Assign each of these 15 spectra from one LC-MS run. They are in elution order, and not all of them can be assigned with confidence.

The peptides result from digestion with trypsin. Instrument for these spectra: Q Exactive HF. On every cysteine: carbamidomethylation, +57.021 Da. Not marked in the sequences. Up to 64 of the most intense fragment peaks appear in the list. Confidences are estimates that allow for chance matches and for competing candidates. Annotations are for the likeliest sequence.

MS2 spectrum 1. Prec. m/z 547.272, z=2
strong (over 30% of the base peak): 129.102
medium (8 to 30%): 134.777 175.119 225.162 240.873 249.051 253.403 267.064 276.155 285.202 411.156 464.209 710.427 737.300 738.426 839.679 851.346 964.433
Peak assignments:
- 464.209: y4
- 175.119: y1
- 737.300: y7
- 964.433: y9
- 851.346: y8
- 225.162: b2-NH3
Candidates, best first:
1. KLNTGDSSDR picked at isotope +1 (very likely)
Elemental formula: C42H73N15O19
Matched intensity: 34%
Bonds covered: 5 of 9
Order taken from the database: T4-D6, S7-D9

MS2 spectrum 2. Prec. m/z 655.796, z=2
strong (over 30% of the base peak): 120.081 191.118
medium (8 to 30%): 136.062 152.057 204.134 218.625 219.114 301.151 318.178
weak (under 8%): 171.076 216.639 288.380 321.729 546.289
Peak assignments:
- 120.081: imm(F)
- 191.118: a2
- 219.114: b2
- 318.178: y3
- 204.134: y2
- 301.151: y3-NH3
- 546.289: y5
Candidates, best first:
1. FATSDNEEVNGK (very likely)
Elemental formula: C54H83N15O23
Matched intensity: 78%
Bonds covered: 4 of 11
Peptide ends: one end was not made by the enzyme
Order taken from the database: F1-A2, T3-E7, E8-V9, G11-K12

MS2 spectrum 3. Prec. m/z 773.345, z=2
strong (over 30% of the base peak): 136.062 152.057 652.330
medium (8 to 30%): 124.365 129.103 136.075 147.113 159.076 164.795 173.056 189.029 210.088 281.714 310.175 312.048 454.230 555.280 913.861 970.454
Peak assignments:
- 652.330: y6
- 129.103: y1-H2O
- 173.056: b2
- 454.230: y4
- 159.076: internal GT
- 136.075: imm(Y)
- 555.280: y5
- 970.454: y9
- 310.175: y2
- 147.113: y1
Candidates, best first:
1. GDGTSGTNGFPTGSYK (very likely)
Elemental formula: C65H96N18O26
Matched intensity: 55%
Bonds covered: 7 of 15
Peptide ends: one end was not made by the enzyme
Order taken from the database: G1-D2, G3-T7, N8-F10, G13-S14

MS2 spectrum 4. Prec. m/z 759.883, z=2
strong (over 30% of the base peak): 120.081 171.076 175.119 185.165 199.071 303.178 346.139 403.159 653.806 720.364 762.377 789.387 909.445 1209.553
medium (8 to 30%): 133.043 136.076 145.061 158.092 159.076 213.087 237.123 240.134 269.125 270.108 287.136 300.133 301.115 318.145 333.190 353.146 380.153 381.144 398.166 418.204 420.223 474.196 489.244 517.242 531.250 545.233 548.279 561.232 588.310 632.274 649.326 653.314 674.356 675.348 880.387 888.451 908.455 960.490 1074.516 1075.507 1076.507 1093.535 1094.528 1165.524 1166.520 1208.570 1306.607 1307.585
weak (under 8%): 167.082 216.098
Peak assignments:
- 303.178: y3
- 120.081: imm(F)
- 762.377: y8
- 175.119: y1
- 909.445: y9
- 185.165: a2
- 653.806: y13++
- 1209.553: y12
- 1094.528: y11
- 675.348: y7
- 398.166: internal PN[+0.9840]GQ
- 489.244: y5
- 158.092: y1-NH3
- 270.108: internal PN[+0.9840]G
- 1306.607: y13
- 1076.507: y11-H2O
- 301.115: internal N[+0.9840]GQ
- 418.204: y4
- 632.274: internal PN[+0.9840]GQFS
- 545.233: internal PN[+0.9840]GQF
- 588.310: y6
Candidates, best first:
1. VIPN[+0.9840]GQFSSVAN[+0.9840]AGR (near certain)
Elemental formula: C65H103N19O23
Matched intensity: 36%
Bonds covered: 11 of 14
Order taken from the database: V1-I2, G5-Q6, A13-G14

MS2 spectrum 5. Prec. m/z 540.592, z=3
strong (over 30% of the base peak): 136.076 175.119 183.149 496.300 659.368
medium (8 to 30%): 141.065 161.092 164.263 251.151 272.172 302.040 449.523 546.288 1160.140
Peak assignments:
- 136.076: imm(Y)
- 175.119: y1
- 496.300: y4
- 659.368: y5
- 161.092: a2
Candidates, best first:
1. TSYM[+15.9949]LNAYYLAHR picked at isotope +1 (long shot)
2. TSYM[+15.9949]LN[+0.9840]AYYLAHR (long shot)

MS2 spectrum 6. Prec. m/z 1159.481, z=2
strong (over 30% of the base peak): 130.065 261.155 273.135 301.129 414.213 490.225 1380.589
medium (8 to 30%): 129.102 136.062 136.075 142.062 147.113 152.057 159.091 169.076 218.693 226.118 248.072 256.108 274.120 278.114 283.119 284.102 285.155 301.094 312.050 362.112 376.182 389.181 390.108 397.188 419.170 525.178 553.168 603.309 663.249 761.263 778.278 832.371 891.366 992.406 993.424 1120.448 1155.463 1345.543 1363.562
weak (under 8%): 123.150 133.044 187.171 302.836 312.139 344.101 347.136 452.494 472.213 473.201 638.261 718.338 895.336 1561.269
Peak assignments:
- 273.135: a2
- 301.129: b2
- 414.213: b3
- 490.225: y5
- 261.155: y3
- 1380.589: y12
- 159.091: imm(W)
- 362.112: internal CSN
- 778.278: internal PQYCND
- 376.182: y4
- 603.309: y6
- 226.118: internal PQ
- 1155.463: y10
- 525.178: internal CSNY
- 283.119: b2-H2O
- 248.072: internal CS
- 832.371: y8
- 389.181: internal YPQ
- 129.102: y1-H2O
- 992.406: y9
- 284.102: b2-NH3
- 274.120: internal IC
- 390.108: internal CND
- 553.168: internal YCND
- 147.113: y1
- 1363.562: y12-NH3
- 136.075: imm(Y)
- 663.249: internal PQYCN
- 397.188: b3-NH3
- 278.114: internal NY
- 718.338: y7
- 473.201: y5-NH3
- 344.101: internal CSN-H2O
- 133.044: imm(C(cam))
Candidates, best first:
1. NWICSNYPQYCNDINN[+0.9840]GGK (near certain)
Elemental formula: C98H140N28O34S2
Matched intensity: 73%
Bonds covered: 12 of 18
Order taken from the database: N1-W2, C4-Y7, P8-Q9

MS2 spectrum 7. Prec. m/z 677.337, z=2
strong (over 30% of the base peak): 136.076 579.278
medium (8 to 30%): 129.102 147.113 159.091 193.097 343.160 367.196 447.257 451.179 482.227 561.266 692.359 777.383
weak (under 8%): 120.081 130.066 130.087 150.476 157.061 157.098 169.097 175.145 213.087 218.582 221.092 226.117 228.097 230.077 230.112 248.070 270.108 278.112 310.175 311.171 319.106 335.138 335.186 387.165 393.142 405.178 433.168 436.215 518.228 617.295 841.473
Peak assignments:
- 136.076: imm(Y)
- 579.278: y5
- 367.196: y3
- 482.227: y4
- 193.097: internal GY-CO
- 129.102: a2
- 343.160: internal NDL
- 147.113: y1
- 692.359: y6
- 130.087: y1-NH3
- 230.077: internal ND
- 278.112: internal YN
- 393.142: internal YND
- 270.108: internal PN[+0.9840]G
- 213.087: internal PN[+0.9840]
- 157.098: b2
- 310.175: y2
- 433.168: internal PN[+0.9840]GY
- 221.092: internal GY
Candidates, best first:
1. VGYNDLIPN[+0.9840]GYK (near certain)
Elemental formula: C62H92N14O20
Matched intensity: 67%
Bonds covered: 7 of 11
Order taken from the database: V1-G2, Y3-L6

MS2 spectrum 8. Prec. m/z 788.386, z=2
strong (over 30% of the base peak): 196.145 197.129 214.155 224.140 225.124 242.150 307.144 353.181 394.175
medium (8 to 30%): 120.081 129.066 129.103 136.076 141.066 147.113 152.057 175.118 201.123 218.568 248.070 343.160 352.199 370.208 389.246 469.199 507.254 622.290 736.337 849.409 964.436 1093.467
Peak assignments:
- 353.181: b3-NH3
- 214.155: a2
- 394.175: y3
- 307.144: y2
- 224.140: b2-H2O
- 242.150: b2
- 225.124: b2-NH3
- 352.199: b3-H2O
- 370.208: b3
- 1093.467: y9
- 507.254: y4
- 849.409: y7
- 129.103: y1-H2O
- 147.113: y1
- 622.290: y5
- 736.337: y6
- 343.160: internal DLN
- 248.070: internal SC
- 201.123: internal LS
- 964.436: y8
Candidates, best first:
1. QLQIEDLNDLSCK (near certain)
Elemental formula: C65H110N18O25S
Matched intensity: 67%
Bonds covered: 11 of 12
Peptide ends: one end was not made by the enzyme
Order taken from the database: Q1-L2

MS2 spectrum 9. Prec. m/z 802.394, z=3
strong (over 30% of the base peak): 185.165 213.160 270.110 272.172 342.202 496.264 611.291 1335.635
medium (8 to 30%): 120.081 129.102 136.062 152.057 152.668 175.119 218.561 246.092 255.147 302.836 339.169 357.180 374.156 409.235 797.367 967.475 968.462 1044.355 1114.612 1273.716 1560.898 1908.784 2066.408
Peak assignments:
- 185.165: a2
- 496.264: y4
- 213.160: b2
- 272.172: y2
- 342.202: b3
- 1335.635: y12
- 270.110: internal PGD
- 611.291: y5
- 797.367: y6
- 967.475: y8
- 175.119: y1
- 409.235: y3
- 255.147: y2-NH3
- 246.092: internal NM
Candidates, best first:
1. LVEINMAGNQPGDVGLWN[+0.9840]SHPR (very likely)
Elemental formula: C104H161N31O33S
Matched intensity: 67%
Bonds covered: 10 of 21
Order taken from the database: L1-V2, I4-Q10, P11-V14, G15-L16

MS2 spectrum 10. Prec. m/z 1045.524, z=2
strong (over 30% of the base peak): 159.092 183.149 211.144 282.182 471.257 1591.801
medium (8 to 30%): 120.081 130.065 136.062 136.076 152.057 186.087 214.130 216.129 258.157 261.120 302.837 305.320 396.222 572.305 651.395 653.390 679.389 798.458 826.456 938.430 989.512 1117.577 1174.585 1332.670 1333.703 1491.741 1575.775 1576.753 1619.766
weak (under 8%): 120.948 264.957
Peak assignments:
- 282.182: internal PIA
- 471.257: y5
- 159.092: imm(W)
- 258.157: b2
- 136.076: imm(Y)
- 120.081: imm(F)
- 1117.577: b10
- 826.456: b8
- 1174.585: b11
- 261.120: y3
- 679.389: b7
- 651.395: a7
- 798.458: a8
- 989.512: b9
- 396.222: internal PIAN
- 572.305: y6
Candidates, best first:
1. RTPPAGVFYQGWSATPIANG (very likely)
Elemental formula: C96H140N26O27
Matched intensity: 40%
Bonds covered: 9 of 19
Peptide ends: one end was not made by the enzyme
Order taken from the database: R1-T2, P3-V7, W12-A14, P16-I17, A18-G20

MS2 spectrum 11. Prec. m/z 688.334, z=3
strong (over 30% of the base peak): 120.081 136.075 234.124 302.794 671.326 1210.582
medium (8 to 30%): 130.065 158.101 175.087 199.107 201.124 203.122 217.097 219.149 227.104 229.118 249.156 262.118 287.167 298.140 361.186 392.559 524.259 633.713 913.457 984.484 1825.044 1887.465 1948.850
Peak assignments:
- 234.124: a2
- 120.081: imm(F)
- 671.326: y5
- 136.075: imm(Y)
- 1210.582: y10
- 262.118: b2
- 298.140: internal PEA
- 913.457: y7
- 227.104: internal PE
- 201.124: internal DL-CO
- 361.186: b3
- 984.484: y8
- 199.107: internal TP
- 229.118: internal DL
Candidates, best first:
1. NFVDLYTPEALEPHRDF (very likely)
Elemental formula: C95H135N23O29
Matched intensity: 67%
Bonds covered: 6 of 16
Peptide ends: one end was not made by the enzyme
Order taken from the database: N1-F2, D4-T7, P8-E9, L11-E12, P13-F17

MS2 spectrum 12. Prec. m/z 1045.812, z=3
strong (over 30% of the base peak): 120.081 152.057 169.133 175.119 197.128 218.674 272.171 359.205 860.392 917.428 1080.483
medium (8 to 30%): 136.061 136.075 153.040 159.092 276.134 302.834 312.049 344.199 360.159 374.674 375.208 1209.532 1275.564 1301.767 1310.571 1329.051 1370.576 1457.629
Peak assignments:
- 120.081: imm(F)
- 359.205: y3
- 917.428: y8
- 272.171: y2
- 1080.483: y9
- 175.119: y1
- 169.133: internal PV-CO
- 197.128: internal PV
- 860.392: y7
- 1310.571: y11
- 276.134: b3
- 159.092: imm(W)
- 1457.629: y12
- 136.075: imm(Y)
- 1209.532: y10
- 375.208: b4
Candidates, best first:
1. AGFVSQWEDYDAPVIFTEYGCNQVSPR (very likely)
Elemental formula: C141H199N35O45S
Matched intensity: 69%
Bonds covered: 11 of 26
Peptide ends: one end was not made by the enzyme
Order taken from the database: A1-F3, S5-I15, C21-V24

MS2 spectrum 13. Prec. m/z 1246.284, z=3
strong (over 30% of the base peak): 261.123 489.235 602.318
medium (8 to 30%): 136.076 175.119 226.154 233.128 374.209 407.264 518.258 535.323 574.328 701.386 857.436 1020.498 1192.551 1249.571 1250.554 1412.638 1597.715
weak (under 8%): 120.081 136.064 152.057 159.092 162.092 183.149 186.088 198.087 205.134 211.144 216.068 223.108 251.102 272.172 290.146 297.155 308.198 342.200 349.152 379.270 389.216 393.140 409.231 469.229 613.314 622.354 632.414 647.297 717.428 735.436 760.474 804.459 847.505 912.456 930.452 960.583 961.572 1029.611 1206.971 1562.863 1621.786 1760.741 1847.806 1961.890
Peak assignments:
- 489.235: b4
- 261.123: b2
- 602.318: b5
- 857.436: y7
- 1020.498: y8
- 233.128: a2
- 175.119: y1
- 1249.571: y11
- 374.209: b3
- 1412.638: y12
- 136.076: imm(Y)
- 518.258: y4
- 226.154: internal PK
- 407.264: internal PPLV
- 1597.715: y14
- 535.323: internal PPLVQ
- 701.386: b6
- 1192.551: y10
- 290.146: y2
- 632.414: internal PKPPLV
- 389.216: y3
- 1847.806: y16
- 223.108: internal SY-CO
- 647.297: y5
- 183.149: internal PL-CO
- 308.198: internal PPL
- 349.152: internal YGQ
- 930.452: b8
- 393.140: internal YGGD
- 186.088: internal GQ
- 211.144: internal PL
- 162.092: a1
- 622.354: internal PPLVQS
- 342.200: internal LDL
- 912.456: b8-H2O
- 469.229: internal PIEE
- 251.102: internal SY
Candidates, best first:
1. [+26.0157]-YALDLVNDPKPPLVQSISYGQYGGDYPIEEVDR (very likely)
Matched intensity: 83%
Bonds covered: 18 of 32
Order taken from the database: Y1-A2, N7-D8, P9-I17, S18-Y19, G20-Q21, G24-D25, P27-I28

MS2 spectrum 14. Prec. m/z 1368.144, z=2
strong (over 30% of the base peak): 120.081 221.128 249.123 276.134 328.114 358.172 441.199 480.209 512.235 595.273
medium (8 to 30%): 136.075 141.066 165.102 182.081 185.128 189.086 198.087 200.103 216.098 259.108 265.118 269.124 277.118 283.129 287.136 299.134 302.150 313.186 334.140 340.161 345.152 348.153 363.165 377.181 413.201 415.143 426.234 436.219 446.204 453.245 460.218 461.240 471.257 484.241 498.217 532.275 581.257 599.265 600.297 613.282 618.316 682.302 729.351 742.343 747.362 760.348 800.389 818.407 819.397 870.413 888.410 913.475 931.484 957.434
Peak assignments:
- 120.081: imm(F)
- 328.114: internal PDD
- 358.172: b4
- 512.235: internal PDDLA
- 480.209: y4-H2O
- 441.199: internal PDDL
- 269.124: b3-H2O
- 287.136: b3
- 182.081: y1
- 348.153: internal FEA
- 471.257: b5
- 800.389: b8-H2O
- 818.407: b8
- 453.245: b5-H2O
- 283.129: y2
- 461.240: internal ALFE
- 363.165: internal QFS
- 415.143: internal SPDD
- 136.075: imm(Y)
- 313.186: internal QAL
- 377.181: internal TFQ
- 618.316: b6
- 913.475: b9-H2O
- 613.282: internal PDDLAT
- 729.351: b7-H2O
- 340.161: b4-H2O
- 747.362: b7
- 498.217: y4
- 931.484: b9
- 265.118: y2-H2O
- 141.066: b2-H2O
- 460.218: internal QFSP
Candidates, best first:
1. GTQALFEALGQQFSPDDLATFQSTY (very likely)
Elemental formula: C123H179N29O42
Matched intensity: 58%
Bonds covered: 10 of 24
Peptide ends: one end was not made by the enzyme
Order taken from the database: G1-Q3, G10-F21, Q22-S23

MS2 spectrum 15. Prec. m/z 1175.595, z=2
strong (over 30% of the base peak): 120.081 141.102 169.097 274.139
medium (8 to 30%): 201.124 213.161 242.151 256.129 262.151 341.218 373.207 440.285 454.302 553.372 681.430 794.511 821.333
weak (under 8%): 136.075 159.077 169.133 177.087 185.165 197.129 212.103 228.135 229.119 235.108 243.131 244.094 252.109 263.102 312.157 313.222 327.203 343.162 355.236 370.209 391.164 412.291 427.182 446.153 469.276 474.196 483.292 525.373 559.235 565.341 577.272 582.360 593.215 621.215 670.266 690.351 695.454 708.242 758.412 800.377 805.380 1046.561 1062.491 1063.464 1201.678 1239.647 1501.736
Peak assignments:
- 274.139: y3
- 169.097: internal PA
- 141.102: internal PA-CO
- 120.081: imm(F)
- 440.285: b5
- 681.430: b7
- 256.129: y3-H2O
- 213.161: b2
- 553.372: b6
- 341.218: internal VGAL
- 794.511: b8
- 242.151: internal LQ
- 201.124: internal LS
- 373.207: y4
- 228.135: internal VGA
- 197.129: internal VP
- 185.165: a2
- 177.087: y2
- 446.153: internal SDDQ
- 412.291: a5
- 229.119: internal DI
- 327.203: internal VVGA
- 1501.736: b14
- 525.373: a6
- 243.131: internal IE
- 159.077: y2-H2O
- 169.133: internal VP-CO
- 244.094: internal DQ
- 370.209: internal GALQ
- 235.108: internal SF
- 355.236: internal LQL
- 1239.647: b12
- 263.102: internal FD
Candidates, best first:
1. IVVGALQLSDDQFDIESFVPAS (very likely)
Elemental formula: C106H164N24O36
Matched intensity: 76%
Bonds covered: 10 of 21
Peptide ends: one end was not made by the enzyme
Order taken from the database: I1-V2, V3-A5, S9-Q12, F13-D14, I15-F18, A21-S22